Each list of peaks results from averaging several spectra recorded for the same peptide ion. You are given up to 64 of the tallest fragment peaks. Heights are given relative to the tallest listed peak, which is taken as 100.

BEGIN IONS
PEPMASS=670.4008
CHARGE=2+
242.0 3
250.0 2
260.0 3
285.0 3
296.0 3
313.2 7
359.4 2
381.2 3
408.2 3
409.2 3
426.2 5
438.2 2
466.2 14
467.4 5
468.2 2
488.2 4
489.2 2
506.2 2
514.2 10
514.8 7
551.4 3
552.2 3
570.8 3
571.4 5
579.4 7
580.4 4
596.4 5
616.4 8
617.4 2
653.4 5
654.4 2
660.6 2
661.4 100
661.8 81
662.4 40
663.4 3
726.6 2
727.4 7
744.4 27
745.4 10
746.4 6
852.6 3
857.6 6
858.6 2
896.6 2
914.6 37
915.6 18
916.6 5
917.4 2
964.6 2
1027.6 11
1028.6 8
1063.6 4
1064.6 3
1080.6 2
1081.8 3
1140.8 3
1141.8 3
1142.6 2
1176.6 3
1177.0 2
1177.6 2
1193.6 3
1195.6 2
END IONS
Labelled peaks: 359.4 is y3; 488.2 is y4; 616.4 is y5; 744.4 is y6; 857.6 is y7; 914.6 is y8; 1027.6 is y9; 514.2 is y9^2; 1140.8 is y10; 313.2 is b3; 426.2 is b4; 596.4 is b6; 852.6 is b8; 1080.6 is b10; 727.4 is y6-NH3; 896.6 is y8-H2O; 408.2 is b4-H2O; 409.2 is b4-NH3; 466.2 is b5-NH3; 579.4 is b6-NH3; 964.6 is b9-NH3; 1063.6 is b10-NH3; 1176.6 is b11-NH3; 661.4 is parent-H2O^2; 467.4 is b5-NH3 13C; 617.4 is y5 13C; 745.4 is y6 13C; 858.6 is y7 13C; 915.6 is y8 13C; 1028.6 is y9 13C; 1064.6 is b10-NH3 13C; 1141.8 is y10 13C
Top candidate: QAILGIQQEVLK 0.99
Modifications: none
Molecular formula: C60H106N16O18
Calculated monoisotopic mass: 1338.7871 Da

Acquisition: The specimen is from Danio rerio. Fragmentation mode: CID. Fragment m/z values are accurate only to about 0.5.